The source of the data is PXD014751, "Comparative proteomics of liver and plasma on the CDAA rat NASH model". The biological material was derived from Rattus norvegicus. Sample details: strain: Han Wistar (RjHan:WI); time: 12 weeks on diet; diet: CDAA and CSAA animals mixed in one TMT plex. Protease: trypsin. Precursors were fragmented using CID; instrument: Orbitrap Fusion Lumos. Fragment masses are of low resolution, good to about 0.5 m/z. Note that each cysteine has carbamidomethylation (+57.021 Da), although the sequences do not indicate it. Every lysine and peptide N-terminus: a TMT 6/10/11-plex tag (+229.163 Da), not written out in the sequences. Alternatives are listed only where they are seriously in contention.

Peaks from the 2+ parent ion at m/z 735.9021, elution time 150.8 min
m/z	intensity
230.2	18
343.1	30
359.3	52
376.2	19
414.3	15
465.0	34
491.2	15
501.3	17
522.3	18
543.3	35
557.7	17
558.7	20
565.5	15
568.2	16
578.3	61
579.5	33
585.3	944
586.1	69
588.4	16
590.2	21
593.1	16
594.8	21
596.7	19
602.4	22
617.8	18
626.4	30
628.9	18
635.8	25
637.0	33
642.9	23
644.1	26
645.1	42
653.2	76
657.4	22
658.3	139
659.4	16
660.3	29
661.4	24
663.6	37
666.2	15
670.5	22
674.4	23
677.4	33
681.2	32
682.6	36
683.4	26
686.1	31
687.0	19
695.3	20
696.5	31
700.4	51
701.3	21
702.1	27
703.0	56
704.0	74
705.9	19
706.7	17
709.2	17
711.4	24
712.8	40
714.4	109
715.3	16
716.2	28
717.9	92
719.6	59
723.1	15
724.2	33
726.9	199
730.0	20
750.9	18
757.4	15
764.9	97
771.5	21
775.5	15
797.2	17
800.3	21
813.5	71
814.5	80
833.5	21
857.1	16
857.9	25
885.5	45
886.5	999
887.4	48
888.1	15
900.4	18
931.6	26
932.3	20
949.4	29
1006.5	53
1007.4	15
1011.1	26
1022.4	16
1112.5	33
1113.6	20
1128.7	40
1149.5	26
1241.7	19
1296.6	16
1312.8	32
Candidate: LAEDIDPELAR
Confidence: 99%
Alternatives: n/a
Molecular formula: C61[13C]4H108N15[15N]O22
Mass error: -2.2 ppm
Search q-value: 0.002
Source protein: Hepatocyte growth factor-regulated tyrosine kinase substrate (Hgs, Q9JJ50)
Residues: 318-328
Residues the ladder does not order: A2-E3, P7-E8, L9-R11
Peak identities: y3 = 359.3, y5 = 585.3, y6 = 700.4, y7 = 813.5, y10 = 1128.7, b3 = 543.3, b4 = 658.3, b5 = 771.5, b6 = 886.5, b8 = 1112.5, precursor-18^2+ = 726.9, b4 13C = 659.4, y6 13C = 701.3, b6 13C = 887.4, b8 13C = 1113.6